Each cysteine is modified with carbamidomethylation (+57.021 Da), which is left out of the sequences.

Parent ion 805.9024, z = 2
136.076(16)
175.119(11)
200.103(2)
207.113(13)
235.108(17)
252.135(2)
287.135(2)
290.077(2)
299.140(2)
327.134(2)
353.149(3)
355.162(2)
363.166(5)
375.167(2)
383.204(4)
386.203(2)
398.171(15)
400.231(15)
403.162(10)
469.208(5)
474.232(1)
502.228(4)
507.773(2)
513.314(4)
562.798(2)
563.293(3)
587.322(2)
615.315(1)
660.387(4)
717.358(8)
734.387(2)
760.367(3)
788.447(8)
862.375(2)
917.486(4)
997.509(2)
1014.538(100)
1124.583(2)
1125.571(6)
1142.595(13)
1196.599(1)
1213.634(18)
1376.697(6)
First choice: AYYAQPEQFLPQR (prob. 99%)
Modified residues: none
Elemental formula: C75H107N19O21
Backbone bonds with an ion: 10 of 12
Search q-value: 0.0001
Neutral mass: 1609.790 Da
Stretches of unproven order: A1-Y2, P11-Q12
Peak identities: 175.119: y1; 400.231: y3; 513.314: y4; 660.387: y5; 788.447: y6; 917.486: y7; 1014.538: y8; 507.773: y8^2; 1142.595: y9; 1213.634: y10; 1376.697: y11; 235.108: b2; 398.171: b3; 469.208: b4; 383.204: y3-NH3; 997.509: y8-NH3; 1124.583: y9-H2O; 1125.571: y9-NH3; 562.798: y9-H2O^2; 563.293: y9-NH3^2; 1196.599: y10-NH3; 207.113: a2; 200.103: internal AQ; 299.140: internal YY-CO; 327.134: internal YY; 355.162: internal QPE; 363.166: internal YAQ; 502.228: internal PEQF; 615.315: internal PEQFL; 136.076: Y immonium

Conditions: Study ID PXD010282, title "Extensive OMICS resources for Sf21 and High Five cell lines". The study's record names Spodoptera frugiperda and Trichoplusia ni. Sample conditions: strain: High Five; material: cells; extract: tryptic peptides, high pH reversed-phase prefractionated; method: MaxQuant Andromeda peak list, HCD FTMS. The sample was digested using trypsin. Fragments with a clear isotope pattern were recalculated as singly charged ions.